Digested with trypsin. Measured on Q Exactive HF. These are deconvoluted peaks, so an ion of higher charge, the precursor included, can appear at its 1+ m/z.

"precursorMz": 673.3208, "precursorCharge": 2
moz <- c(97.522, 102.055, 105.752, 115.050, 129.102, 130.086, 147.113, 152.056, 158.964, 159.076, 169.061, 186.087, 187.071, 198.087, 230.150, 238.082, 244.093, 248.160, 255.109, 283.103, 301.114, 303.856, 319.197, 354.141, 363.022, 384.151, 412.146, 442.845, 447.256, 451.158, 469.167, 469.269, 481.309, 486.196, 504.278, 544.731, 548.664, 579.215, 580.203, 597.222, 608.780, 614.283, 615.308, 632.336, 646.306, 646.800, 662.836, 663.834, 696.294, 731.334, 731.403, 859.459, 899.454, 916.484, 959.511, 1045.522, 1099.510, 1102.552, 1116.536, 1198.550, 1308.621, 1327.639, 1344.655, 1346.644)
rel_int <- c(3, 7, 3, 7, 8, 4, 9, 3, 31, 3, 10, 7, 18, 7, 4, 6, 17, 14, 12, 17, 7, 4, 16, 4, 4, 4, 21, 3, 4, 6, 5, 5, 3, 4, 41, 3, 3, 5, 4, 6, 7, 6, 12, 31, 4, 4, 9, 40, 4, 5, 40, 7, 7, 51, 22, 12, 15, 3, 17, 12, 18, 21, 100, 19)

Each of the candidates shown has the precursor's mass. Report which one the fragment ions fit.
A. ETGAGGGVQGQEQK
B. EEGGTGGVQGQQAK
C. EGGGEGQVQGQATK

Option C. Matched b and y ions per candidate: 1 for A, 1 for B and 14 for C.

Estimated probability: 0.99
Peak labels: a1+ at 102.055, internal-GG at 115.050, y1-H2O+ at 129.102, y1-NH3+ at 130.086, y1+ at 147.113, a2+ at 159.076, b2-H2O+ at 169.061, internal-GQ at 186.087, b2+ at 187.071, y2-H2O+ at 230.150, b3+ at 244.093, y2+ at 248.160, b4-H2O+ at 283.103, b4+ at 301.114, y3+ at 319.197, b5-H2O+ at 412.146, y4+ at 447.256, b6-H2O+ at 469.167, y5+ at 504.278, b7-H2O+ at 597.222, y6-NH3+ at 615.308, y6+ at 632.336, b8-H2O+ at 696.294, y7+ at 731.403, y8+ at 859.459, y9-NH3+ at 899.454, y9+ at 916.484, y10+ at 1045.522, y11+ at 1102.552